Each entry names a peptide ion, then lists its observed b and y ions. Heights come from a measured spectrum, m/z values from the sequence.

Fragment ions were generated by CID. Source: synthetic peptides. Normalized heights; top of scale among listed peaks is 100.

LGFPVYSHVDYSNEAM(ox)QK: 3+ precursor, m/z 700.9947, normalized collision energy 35
[247.1256] 1 = y4++
[318.1812] 8 = b3
[412.1844] 1 = y7++
[415.2340] 1 = b4
[422.2068] 2 = y3
[451.2320] 1 = b8++
[493.2439] 4 = y4
[514.3024] 3 = b5
[551.2295] 1 = y9++
[558.2797] 3 = b10++
[622.2865] 2 = y5
[669.2932] 4 = y11++
[677.3657] 1 = b6
[683.3273] 17 = b12++
[712.8091] 1 = y12++
[736.3294] 3 = y6
[740.3488] 2 = b13++
[764.3978] 1 = b7
[794.3408] 4 = y13++
[804.8701] 2 = b14++
[823.3615] 3 = y7
[840.3887] 2 = b15++
[843.8751] 4 = y14++
[892.4014] 100 = y15++
[901.4567] 1 = b8
[913.9064] 1 = b16++
[965.9356] 8 = y16++
[977.9356] 4 = b17++
[986.4247] 2 = y8
[994.4464] 8 = y17++
[1000.5251] 1 = b9
[1101.4517] 2 = y9
[1115.5520] 1 = b10
[1200.5201] 1 = y10
[1278.6154] 1 = b11
[1365.6473] 1 = b12

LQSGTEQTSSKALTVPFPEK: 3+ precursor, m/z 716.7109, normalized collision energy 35
[242.1499] 7 = b2
[309.1683] 1 = y5++
[329.1819] 1 = b3
[373.2082] 4 = y3
[386.2034] 1 = b4
[409.2263] 1 = y7++
[487.2511] 1 = b5
[501.2870] 1 = y9++
[520.2766] 1 = y4
[574.2831] 1 = b11++
[608.8505] 2 = y11++
[609.8017] 5 = b12++
[617.3293] 21 = y5
[652.3665] 3 = y12++
[666.3437] 6 = b13++
[702.8903] 3 = y13++
[716.3978] 1 = y6
[744.3522] 1 = b7
[766.4017] 7 = b15++
[766.9196] 7 = y14++
[817.4454] 14 = y7
[831.4409] 4 = y15++
[845.4000] 1 = b8
[888.4623] 1 = b17++
[910.4755] 13 = y17++
[930.5295] 3 = y8
[932.4319] 1 = b9
[953.9915] 100 = y18++
[1001.5100] 3 = b19++
[1001.5666] 3 = y9
[1018.0208] 1 = y19++
[1019.4640] 1 = b10
[1129.6616] 1 = y10
[1147.5590] 1 = b11
[1218.5961] 1 = b12
[1303.7256] 1 = y12
[1331.6802] 1 = b13
[1432.7278] 1 = b14
[1531.7963] 1 = b15

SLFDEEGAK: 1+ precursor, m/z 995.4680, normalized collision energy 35
[275.1714] 1 = y3
[348.1918] 3 = b3
[404.2140] 49 = y4
[463.2187] 10 = b4
[533.2566] 100 = y5
[592.2613] 9 = b5
[648.2835] 58 = y6
[721.3039] 15 = b6
[778.3254] 14 = b7
[795.3519] 82 = y7
[849.3625] 27 = b8
[908.4360] 7 = y8

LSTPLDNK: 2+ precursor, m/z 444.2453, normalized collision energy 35
[147.1128] 1 = y1
[201.1234] 19 = b2
[245.1370] 1 = y4++
[261.1557] 33 = y2
[293.6634] 5 = y5++
[302.1711] 5 = b3
[344.1872] 33 = y6++
[376.1827] 4 = y3
[399.2238] 1 = b4
[489.2667] 6 = y4
[512.3079] 1 = b5
[586.3195] 100 = y5
[627.3348] 19 = b6
[687.3672] 70 = y6
[741.3777] 1 = b7
[774.3992] 12 = y7

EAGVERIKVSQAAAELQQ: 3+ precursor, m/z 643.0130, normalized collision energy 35
[201.0870] 1 = b2
[258.1085] 4 = b3
[275.1350] 2 = y2
[357.1768] 1 = b4
[378.2060] 1 = b7++
[388.2191] 3 = y3
[442.2534] 1 = b8++
[486.2195] 1 = b5
[491.7876] 1 = b9++
[517.2617] 2 = y4
[535.3036] 1 = b10++
[588.2988] 4 = y5
[599.3329] 1 = b11++
[634.8515] 1 = b12++
[659.3359] 1 = y6
[670.3701] 3 = b13++
[705.8886] 3 = b14++
[721.4097] 1 = y13++
[730.3730] 1 = y7
[755.4046] 1 = b7
[770.4099] 15 = b15++
[785.9310] 1 = y14++
[826.9520] 23 = b16++
[835.4652] 1 = y15++
[858.4316] 1 = y8
[863.9760] 3 = y16++
[890.9813] 100 = b17++
[899.4945] 1 = y17++
[945.4636] 1 = y9
[982.5680] 1 = b9
[1044.5320] 1 = y10
[1069.6000] 1 = b10
[1172.6270] 1 = y11
[1197.6586] 1 = b11
[1268.6957] 1 = b12

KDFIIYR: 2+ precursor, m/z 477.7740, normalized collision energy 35
[175.1190] 3 = y1
[244.1292] 9 = b2
[309.1865] 1 = b5++
[338.1823] 11 = y2
[356.2130] 1 = y5++
[391.1976] 7 = b3
[413.7265] 1 = y6++
[451.2664] 28 = y3
[504.2816] 5 = b4
[564.3504] 19 = y4
[617.3657] 4 = b5
[711.4188] 57 = y5
[780.4291] 2 = b6
[826.4457] 100 = y6

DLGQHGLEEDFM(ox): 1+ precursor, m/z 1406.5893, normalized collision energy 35
[428.1486] 1 = y3
[551.2573] 10 = b5
[608.2787] 7 = b6
[686.2338] 1 = y5
[721.3628] 21 = b7
[799.3179] 1 = y6
[850.4053] 31 = b8
[856.3393] 7 = y7
[979.4479] 49 = b9
[993.3982] 25 = y8
[1094.4749] 100 = b10
[1121.4568] 1 = y9
[1178.4783] 25 = y10
[1241.5433] 93 = b11
[1291.5624] 50 = y11